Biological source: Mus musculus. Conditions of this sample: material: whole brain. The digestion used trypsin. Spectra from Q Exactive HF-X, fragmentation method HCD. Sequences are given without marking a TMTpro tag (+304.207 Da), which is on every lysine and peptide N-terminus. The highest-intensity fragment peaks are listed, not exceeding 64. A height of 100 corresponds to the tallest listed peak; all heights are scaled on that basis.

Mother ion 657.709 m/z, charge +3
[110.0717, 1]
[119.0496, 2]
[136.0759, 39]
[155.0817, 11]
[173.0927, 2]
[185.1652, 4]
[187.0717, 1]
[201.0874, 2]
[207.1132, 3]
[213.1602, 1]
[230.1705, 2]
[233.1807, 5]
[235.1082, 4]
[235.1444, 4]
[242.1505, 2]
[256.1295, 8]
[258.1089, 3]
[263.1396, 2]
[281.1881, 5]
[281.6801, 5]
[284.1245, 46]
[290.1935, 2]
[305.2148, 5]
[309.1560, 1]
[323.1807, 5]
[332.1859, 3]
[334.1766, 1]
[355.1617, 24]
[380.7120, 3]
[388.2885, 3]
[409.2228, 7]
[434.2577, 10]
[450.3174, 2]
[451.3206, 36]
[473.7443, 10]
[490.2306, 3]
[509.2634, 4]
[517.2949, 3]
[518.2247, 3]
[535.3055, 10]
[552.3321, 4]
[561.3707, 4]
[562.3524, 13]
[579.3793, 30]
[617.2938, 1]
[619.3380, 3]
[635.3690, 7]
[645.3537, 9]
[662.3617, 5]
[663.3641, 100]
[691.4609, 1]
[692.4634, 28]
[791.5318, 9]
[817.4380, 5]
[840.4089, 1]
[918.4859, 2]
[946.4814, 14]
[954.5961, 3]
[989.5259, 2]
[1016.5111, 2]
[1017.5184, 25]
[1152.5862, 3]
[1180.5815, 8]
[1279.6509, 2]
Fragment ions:
- y1+, 451.3206
- y2+, 579.3793
- y2++, 290.1935
- y3+, 692.4634
- y4+, 791.5318
- y5+, 954.5961
- b1+, 434.2577
- b2+, 535.3055
- b3+, 663.3641
- b5+, 817.4380
- b6+, 946.4814
- b7+, 1017.5184
- b8+, 1180.5815
- b9+, 1279.6509
- y2-H2O+, 561.3707
- y2-NH3+, 562.3524
- y2-NH3++, 281.6801
- b2-H2O+, 517.2949
- b3-H2O+, 645.3537
- a3+, 635.3690
- a6+, 918.4859
- a7+, 989.5259
- a8+, 1152.5862
- internal PG, 155.0817
- internal EA-CO, 173.0927
- internal VI-CO, 185.1652
- internal GE, 187.0717
- internal EA, 201.0874
- internal AY-CO, 207.1132
- internal VI, 213.1602
- internal AY, 235.1082
- internal YV-CO, 235.1444
- internal IQ, 242.1505
- internal GEA, 258.1089
- internal YV, 263.1396
- internal PGE, 284.1245
- internal AYV, 334.1766
- internal PGEA, 355.1617
- internal PGEAY, 518.2247
- internal PGEAYV, 617.2938
- imm(Y), 136.0759
- tag ion, 305.2148
Ranked matches:
* ETQPGEAYVIQK, probability 99%
Molecular formula: C76[13C]14H145N17[15N]4O27
Species: Mus musculus